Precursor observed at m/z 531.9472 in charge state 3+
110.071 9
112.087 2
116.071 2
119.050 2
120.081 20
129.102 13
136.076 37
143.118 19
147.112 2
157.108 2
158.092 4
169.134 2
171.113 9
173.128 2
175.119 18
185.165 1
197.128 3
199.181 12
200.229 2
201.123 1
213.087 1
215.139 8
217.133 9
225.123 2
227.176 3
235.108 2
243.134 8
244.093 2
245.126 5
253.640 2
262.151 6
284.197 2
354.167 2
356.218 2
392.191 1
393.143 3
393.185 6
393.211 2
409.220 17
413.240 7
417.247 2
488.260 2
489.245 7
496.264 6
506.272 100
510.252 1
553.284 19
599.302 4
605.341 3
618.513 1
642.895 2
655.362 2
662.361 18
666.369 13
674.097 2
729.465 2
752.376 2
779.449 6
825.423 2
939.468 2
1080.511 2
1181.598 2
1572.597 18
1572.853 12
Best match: AVIELENYGVPFSR
How sure: 99%
Mods: none
Molecular formula: C73H112N18O22
Calculated mass: 1592.8199 Da
Error: -0.1 ppm
Share of listed intensity explained: 66%
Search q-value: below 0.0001
Organism: Schistosoma mansoni
Order not fixed by the main ion series: A1-V2, L5-E6
Peaks accounted for: imm(R-NH3) at 112.09, imm(F) at 120.08, imm(Y) at 136.08, a(2) at 143.12, y(1)-H2O at 157.11, y(1)-NH3 at 158.09, internal VP-CO at 169.13, b(2) at 171.11, y(1) at 175.12, internal VP at 197.13, internal IE-CO at 215.14, internal IE-H2O at 225.12, internal FS at 235.11, internal IE at 243.13, internal EN at 244.09, y(2)-NH3 at 245.13, y(4)²⁺ at 253.64, y(2) at 262.15, b(3) at 284.20, internal IEL at 356.22, y(3)-NH3 at 392.19, y(3) at 409.22, b(4) at 413.24, y(4)-H2O at 488.26, y(4)-NH3 at 489.25, y(4) at 506.27, y(5) at 605.34, b(6) at 655.36, y(6) at 662.36, b(7)-NH3 at 752.38, y(7) at 825.42, y(8) at 939.47, y(10) at 1181.60

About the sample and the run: Species: Schistosoma mansoni. Sample details: material: esophageal fragment; time: adult, 45 days after mouse infection. Proteolysis was carried out with trypsin.